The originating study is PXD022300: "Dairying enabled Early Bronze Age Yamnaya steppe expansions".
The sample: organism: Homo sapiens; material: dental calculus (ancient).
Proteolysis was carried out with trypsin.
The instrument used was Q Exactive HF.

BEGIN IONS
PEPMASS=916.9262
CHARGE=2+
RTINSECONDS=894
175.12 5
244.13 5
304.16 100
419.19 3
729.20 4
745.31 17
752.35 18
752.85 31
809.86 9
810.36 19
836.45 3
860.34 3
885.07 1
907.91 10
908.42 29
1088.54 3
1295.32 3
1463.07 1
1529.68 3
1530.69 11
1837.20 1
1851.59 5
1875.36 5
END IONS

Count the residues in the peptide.
It has 14 residues.

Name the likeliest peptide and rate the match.
LTDKSYKHN(+0.98)YYDER (near certain)

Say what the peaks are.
{"175.12": "y1", "304.16": "y2", "419.19": "y3", "745.31": "y5", "860.34": "y6", "752.35": "y11^2", "809.86": "y12^2", "836.45": "b7", "1088.54": "b9", "1529.68": "b12", "907.91": "precursor-H2O^2", "244.13": "int. DK", "752.85": "y11^2 M+1"}

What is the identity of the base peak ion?
Ion: y2. m/z: 304.16. Corresponds to the last 2 residues (ER), charge 1+.

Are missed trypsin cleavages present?
2, C-terminal to K4 and K7.